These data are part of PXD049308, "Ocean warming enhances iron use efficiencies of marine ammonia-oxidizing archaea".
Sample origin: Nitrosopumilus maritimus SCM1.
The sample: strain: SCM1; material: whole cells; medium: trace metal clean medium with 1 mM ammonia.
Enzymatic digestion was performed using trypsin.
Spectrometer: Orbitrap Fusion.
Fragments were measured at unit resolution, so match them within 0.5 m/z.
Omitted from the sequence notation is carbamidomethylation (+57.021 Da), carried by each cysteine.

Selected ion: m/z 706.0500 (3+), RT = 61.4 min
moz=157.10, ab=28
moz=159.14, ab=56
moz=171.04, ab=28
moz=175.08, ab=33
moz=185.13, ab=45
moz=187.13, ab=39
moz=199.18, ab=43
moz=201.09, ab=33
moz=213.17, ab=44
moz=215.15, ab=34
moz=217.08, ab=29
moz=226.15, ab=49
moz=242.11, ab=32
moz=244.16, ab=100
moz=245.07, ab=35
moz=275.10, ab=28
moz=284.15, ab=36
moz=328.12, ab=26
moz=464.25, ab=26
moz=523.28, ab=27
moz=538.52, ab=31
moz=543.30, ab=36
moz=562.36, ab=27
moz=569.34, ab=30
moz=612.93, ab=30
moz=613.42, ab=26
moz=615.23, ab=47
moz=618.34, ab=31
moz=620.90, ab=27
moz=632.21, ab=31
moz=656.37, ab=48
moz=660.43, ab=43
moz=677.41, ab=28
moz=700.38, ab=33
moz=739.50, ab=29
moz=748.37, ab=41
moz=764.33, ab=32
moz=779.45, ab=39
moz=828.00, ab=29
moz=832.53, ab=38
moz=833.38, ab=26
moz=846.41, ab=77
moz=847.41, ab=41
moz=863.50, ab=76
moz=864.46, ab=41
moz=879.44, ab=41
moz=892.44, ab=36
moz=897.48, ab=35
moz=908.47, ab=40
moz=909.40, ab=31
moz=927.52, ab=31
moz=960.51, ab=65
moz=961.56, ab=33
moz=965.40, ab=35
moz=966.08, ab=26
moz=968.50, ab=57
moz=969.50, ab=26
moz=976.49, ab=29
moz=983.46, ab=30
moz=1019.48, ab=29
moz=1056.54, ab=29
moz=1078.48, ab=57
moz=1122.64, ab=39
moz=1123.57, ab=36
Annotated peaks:
y2 +PK: 244.16
y6: 677.41
y8 +AD: 863.50
y9 +I: 976.49
b2 +TG: 159.14
b6: 543.30
b7 +L: 656.37
b10 +IGA: 897.48
b11 +A: 968.50
y2-H2O: 226.15
y17-H2O^2+: 828.00
precursor-H2O^3+: 700.38
y8 M+1: 864.46
b11 M+1: 969.50
Proposed peptides:
- TGLGDVLIGAAATIADYNGVPK, probability 90%
Modifications: none; Molecular formula: C94H154N24O31; Calculated mass: 2115.1212 Da; Explained intensity: 27%; Bond coverage: 9 of 21; Precursor neutral mass: 2115.128 Da; Order not shown by the fragments: T1-G2, L3-V6, I8-A10, A12-T13, A15-D16, Y17-V20, P21-K22